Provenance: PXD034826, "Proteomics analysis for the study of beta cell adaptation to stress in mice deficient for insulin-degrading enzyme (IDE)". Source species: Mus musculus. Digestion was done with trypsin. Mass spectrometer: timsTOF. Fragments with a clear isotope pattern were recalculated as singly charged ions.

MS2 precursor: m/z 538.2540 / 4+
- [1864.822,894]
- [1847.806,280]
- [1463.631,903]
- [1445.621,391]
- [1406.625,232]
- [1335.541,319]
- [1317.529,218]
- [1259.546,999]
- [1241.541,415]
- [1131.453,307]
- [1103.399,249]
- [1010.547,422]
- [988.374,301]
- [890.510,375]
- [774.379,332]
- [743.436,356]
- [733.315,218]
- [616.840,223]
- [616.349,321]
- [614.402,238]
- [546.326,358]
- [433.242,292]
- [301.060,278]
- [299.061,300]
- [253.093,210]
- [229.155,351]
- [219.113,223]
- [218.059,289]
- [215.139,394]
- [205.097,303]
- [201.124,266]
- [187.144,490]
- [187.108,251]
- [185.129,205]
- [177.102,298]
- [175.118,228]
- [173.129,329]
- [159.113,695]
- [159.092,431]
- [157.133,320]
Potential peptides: {"VSVHDEDDVSLIQELANTK + a calcium ion in place of two protons (+37.947 Da) (site open)": 0.40}
Measured neutral mass: 2148.987 Da
Fragment matches:
y4: 433.24
y5: 546.33
y16: 1864.82
b2: 187.11
y16-NH3: 1847.81
b10-H2O: 1103.40
a2: 159.11